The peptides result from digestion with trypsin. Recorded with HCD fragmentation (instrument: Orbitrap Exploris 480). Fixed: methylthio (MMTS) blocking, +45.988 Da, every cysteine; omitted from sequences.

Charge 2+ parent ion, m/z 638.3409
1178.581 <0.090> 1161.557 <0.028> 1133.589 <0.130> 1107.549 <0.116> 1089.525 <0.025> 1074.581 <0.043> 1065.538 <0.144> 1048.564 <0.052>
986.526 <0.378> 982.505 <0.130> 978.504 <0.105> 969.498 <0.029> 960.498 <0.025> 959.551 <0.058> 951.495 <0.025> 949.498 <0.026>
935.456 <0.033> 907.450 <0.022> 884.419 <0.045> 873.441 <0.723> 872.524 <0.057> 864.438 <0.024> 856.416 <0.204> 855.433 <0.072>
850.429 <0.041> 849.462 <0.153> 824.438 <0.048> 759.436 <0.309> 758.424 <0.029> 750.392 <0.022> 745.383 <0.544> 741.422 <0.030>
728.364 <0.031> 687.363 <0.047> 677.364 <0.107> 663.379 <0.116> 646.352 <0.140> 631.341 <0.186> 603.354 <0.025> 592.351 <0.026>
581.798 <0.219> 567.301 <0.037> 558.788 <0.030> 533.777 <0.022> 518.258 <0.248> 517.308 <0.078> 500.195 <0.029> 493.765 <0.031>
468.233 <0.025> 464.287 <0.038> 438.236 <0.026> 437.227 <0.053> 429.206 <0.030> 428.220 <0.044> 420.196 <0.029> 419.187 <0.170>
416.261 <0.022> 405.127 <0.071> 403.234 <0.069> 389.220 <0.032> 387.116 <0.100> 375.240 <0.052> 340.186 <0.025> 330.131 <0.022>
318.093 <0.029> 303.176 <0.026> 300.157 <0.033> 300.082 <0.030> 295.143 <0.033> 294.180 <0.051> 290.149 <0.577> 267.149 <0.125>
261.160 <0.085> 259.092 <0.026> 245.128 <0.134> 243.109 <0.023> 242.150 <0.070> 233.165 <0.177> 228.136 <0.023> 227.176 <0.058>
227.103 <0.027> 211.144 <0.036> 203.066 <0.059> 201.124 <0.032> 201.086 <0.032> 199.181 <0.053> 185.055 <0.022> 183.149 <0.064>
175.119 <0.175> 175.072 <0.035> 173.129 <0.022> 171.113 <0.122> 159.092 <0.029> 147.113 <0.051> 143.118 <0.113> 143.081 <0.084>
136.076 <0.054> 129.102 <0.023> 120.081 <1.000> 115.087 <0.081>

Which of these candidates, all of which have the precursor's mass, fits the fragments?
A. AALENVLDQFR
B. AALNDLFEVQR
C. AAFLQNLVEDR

C, that is, AAFLQNLVEDR. Compare the matched b and y ions: 5 for A, 6 for B and 15 for C.

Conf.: 99%
Matched peaks:
115.087: a(2)
120.081: Imm-F
143.081: b(2)
175.119: y(1)
228.136: NL internal
233.165: FL-CO internal
242.150: LQ internal
243.109: QN internal
261.160: FL internal
290.149: b(3)
375.240: a(4)
389.220: FLQ internal
403.234: b(4)
419.187: y(3)
428.220: y(7)-H2O(2+)
437.227: y(7)(2+)
493.765: y(8)(2+)
518.258: y(4)
558.788: y(9)-NH3(2+)
567.301: y(9)(2+)
631.341: y(5)
728.364: y(6)-NH3
745.383: y(6)
758.424: b(7)
855.433: y(7)-H2O
856.416: y(7)-NH3
873.441: y(7)
969.498: b(9)-NH3
986.526: b(9)
1133.589: y(9)
Likely interfering peptide: VAEEWAQGIFK, 2+, precursor 639.33. Ions: y(1) 147.113, b(2) 171.113, y(2) 294.180, b(3) 300.157, y(4) 464.287, y(6) 663.379, y(7) 849.462, y(8) 978.504, y(9) 1107.549, y(10) 1178.581